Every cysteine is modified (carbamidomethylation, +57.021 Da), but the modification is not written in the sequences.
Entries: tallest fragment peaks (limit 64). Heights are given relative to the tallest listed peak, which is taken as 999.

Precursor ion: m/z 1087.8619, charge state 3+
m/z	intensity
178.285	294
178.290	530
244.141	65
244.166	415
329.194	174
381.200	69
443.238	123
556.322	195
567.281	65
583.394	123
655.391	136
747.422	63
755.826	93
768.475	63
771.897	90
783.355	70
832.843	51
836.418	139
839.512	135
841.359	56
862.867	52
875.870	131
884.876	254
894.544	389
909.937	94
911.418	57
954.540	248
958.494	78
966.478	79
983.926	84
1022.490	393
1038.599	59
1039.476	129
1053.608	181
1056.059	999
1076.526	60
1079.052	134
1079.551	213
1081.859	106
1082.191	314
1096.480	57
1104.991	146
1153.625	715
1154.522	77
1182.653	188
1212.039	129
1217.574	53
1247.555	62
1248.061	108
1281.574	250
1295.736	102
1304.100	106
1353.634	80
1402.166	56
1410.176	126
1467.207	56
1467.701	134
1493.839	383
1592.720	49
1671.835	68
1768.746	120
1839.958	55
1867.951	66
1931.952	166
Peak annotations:
mz,ion
329.194,y3
443.238,y4
556.322,y5
655.391,y6
768.475,y7
839.512,y8
954.540,y9
1053.608,y10
1182.653,y11
1295.736,y12
1493.839,y14
747.422,y14^2
244.141,b2
381.200,b3
567.281,b4
783.355,b6
911.418,b7
1039.476,b8
1281.574,b10
755.826,b12^2
841.359,b14^2
1768.746,b15
884.876,b15^2
983.926,b17^2
1104.991,b19^2
1154.522,b20^2
1212.039,b21^2
1247.555,b22^2
1304.100,b23^2
1353.634,b24^2
1410.176,b25^2
1467.207,b26^2
832.843,b14-17^2
875.870,b15-18^2
1096.480,b19-17^2
1081.859,p-18^3
1082.191,p-17^3
1248.061,b22^2 M+1
1467.701,b26^2 M+1
Candidates, best first:
  RSHWSEQQQNNDNGSPTLEVDALVLNPGR | 99%
Formula: C136H213N45O49
Theoretical neutral mass: 3260.5559 Da
Error: +2.4 ppm
Bond coverage: 20 of 28
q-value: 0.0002
Protein's organism: Escherichia coli
Precursor neutral mass: 3260.564 Da

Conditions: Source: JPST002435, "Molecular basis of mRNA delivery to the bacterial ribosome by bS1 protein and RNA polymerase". This sample is of Escherichia coli origin. Recorded for this sample: fraction: peptide SEC fraction 8. The protein sample was treated with trypsin for digestion. Setup: Orbitrap Fusion Lumos, HCD.